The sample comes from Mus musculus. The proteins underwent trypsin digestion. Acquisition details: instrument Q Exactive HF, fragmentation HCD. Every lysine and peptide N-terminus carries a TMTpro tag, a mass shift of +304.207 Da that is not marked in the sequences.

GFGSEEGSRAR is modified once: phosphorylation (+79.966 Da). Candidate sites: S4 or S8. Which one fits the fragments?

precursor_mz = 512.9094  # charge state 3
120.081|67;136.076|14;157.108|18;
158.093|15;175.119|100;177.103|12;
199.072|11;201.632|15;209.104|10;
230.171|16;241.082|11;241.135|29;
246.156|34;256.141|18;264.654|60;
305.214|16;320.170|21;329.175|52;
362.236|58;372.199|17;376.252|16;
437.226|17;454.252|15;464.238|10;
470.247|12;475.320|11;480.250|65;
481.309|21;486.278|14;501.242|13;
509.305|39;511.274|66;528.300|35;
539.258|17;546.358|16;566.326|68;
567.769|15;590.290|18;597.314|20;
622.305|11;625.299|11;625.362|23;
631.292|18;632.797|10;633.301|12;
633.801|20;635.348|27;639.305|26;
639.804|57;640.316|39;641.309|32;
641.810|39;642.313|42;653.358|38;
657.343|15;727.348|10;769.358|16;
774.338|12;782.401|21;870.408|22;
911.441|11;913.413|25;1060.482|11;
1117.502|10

The modification resides on S8; written in full, GFGSEEGS[Phospho]RAR. Modification at S8 explains b4 at 653.358, b5 at 782.401 and b6 at 911.441; modification at S4 does not.

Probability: 0.99
Explained peaks: 120.081 immonium F | 157.108 y1-H2O | 158.093 y1-NH3 | 175.119 y1 | 201.632 y3++ | 246.156 y2 | 264.654 y5-H3PO4++ | 305.214 intact tag | 329.175 y6-H3PO4++ | 362.236 b1 | 480.250 precursor-H3PO4+++ | 481.309 a2 | 509.305 b2 | 528.300 y5-H3PO4 | 539.258 y10-H3PO4++ | 566.326 b3 | 625.362 a4 | 635.348 b4-H2O | 653.358 b4 | 657.343 y6-H3PO4 | 782.401 b5 | 911.441 b6